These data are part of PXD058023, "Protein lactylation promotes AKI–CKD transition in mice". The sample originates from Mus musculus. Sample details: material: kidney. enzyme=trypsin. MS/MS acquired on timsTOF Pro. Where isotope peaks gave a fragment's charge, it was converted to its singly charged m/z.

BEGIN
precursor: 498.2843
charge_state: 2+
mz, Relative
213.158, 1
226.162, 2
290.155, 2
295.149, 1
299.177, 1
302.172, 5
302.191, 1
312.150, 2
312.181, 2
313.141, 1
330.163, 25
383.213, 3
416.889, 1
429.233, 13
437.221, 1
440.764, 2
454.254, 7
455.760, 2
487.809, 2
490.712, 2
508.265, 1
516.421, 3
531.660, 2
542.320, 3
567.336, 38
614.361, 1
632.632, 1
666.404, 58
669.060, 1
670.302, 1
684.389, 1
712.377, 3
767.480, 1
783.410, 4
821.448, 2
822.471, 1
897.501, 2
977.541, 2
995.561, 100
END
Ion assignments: 312.181 y2 +HR; 383.213 y3 +A; 454.254 y4 +A; 567.336 y5 +L; 666.404 y6 +V; 440.764 y7 2+ +K(hib); 330.163 b2 +DK(hib); 429.233 b3 +V; 542.320 b4 +L; 684.389 b6 +AA; 821.448 b7 +H; 295.149 y2-NH3; 437.221 y4-NH3; 312.150 b2-H2O; 313.141 b2-NH3; 302.172 a2; 995.561 precursor; 213.158 internal VL
Candidate peptides: {"DK(hib)VLAAHR": "90%"}
Chemical formula: C43H74N14O13
Calculated mass: 994.5560 Da
Mass error: -1.9 ppm
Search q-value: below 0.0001
Taxon: Mus musculus
Observed mass: 994.554 Da
Order taken from the database: none